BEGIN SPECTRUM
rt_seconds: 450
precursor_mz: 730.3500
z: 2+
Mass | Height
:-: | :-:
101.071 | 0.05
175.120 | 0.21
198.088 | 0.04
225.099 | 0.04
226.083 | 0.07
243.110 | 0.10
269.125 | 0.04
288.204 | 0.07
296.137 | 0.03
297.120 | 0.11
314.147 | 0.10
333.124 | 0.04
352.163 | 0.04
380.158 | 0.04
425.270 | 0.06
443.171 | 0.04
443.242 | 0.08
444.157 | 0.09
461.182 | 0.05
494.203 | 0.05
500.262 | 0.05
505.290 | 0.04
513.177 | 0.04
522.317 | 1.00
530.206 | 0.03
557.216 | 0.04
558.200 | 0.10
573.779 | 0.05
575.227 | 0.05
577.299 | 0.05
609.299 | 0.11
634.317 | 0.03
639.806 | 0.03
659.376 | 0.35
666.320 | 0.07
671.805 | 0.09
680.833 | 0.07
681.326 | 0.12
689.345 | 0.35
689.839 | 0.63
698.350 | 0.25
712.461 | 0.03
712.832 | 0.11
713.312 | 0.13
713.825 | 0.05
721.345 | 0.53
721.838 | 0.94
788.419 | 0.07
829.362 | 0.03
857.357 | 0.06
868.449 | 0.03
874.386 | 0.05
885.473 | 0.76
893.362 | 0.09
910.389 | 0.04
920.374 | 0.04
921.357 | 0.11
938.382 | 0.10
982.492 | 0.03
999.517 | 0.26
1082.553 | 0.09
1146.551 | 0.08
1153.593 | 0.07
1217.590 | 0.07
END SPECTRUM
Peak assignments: {"y(4)": 522.317, "parent-NH3^2": 721.838, "y(7)": 885.473, "parent-H2O^2": 721.345, "y(5)": 659.376, "y(8)": 999.517, "parent-CH4SO^2": 698.350, "y(1)": 175.120, "b(3)-NH3": 297.120, "y(10)^2": 609.299, "b(8)-NH3": 921.357, "b(2)": 243.110, "b(3)": 314.147, "b(5)-NH3": 558.200, "b(8)": 938.382, "b(4)-NH3": 444.157, "y(9)-CH4SO": 1082.553, "y(9)": 1146.551, "y(7)^2": 443.242, "y(10)": 1217.590, "y(10)-CH4SO": 1153.593, "y(2)": 288.204, "y(6)": 788.419, "y(11)^2": 666.320, "b(2)-NH3": 226.083, "b(5)": 575.227, "y(8)^2": 500.262, "a(1)": 101.071, "b(8)-CH4SO": 874.386, "b(4)": 461.182, "y(9)^2": 573.779, "y(10)-CH4SO^2": 577.299, "b(2)-H2O": 225.099, "b(5)-H2O": 557.216, "a(8)": 910.389, "y(4)-NH3": 505.290, "b(4)-H2O": 443.171, "NAM[+15.9949] internal": 333.124, "b(8)-H2O": 920.374, "b(3)-H2O": 296.137, "y(7)-NH3": 868.449, "y(11)-CH4SO^2": 634.317, "y(8)-NH3": 982.492}
Ranking: {"QNAM[+15.9949]NPEHPHIR": "99%"}
Calculated mass: 1458.6786 Da
Share of listed intensity explained: 75%
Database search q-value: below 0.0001
From protein: Pyruvate:ferredoxin oxidoreductase (poR, Q726T1)
Protein positions: 205-216
Organism: Nitratidesulfovibrio vulgaris
Measured neutral mass: 1458.685 Da
Residues whose order the peaks leave open: P9-H10

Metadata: The study's record names Nitratidesulfovibrio vulgaris str. Hildenborough and Methanococcus maripaludis S2. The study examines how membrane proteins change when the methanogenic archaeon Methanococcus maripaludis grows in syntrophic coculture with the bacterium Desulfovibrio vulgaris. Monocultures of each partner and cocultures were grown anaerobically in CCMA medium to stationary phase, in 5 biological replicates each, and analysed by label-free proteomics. The proteins were cleaved with trypsin. Spectra from Orbitrap Exploris 480, fragmentation method HCD.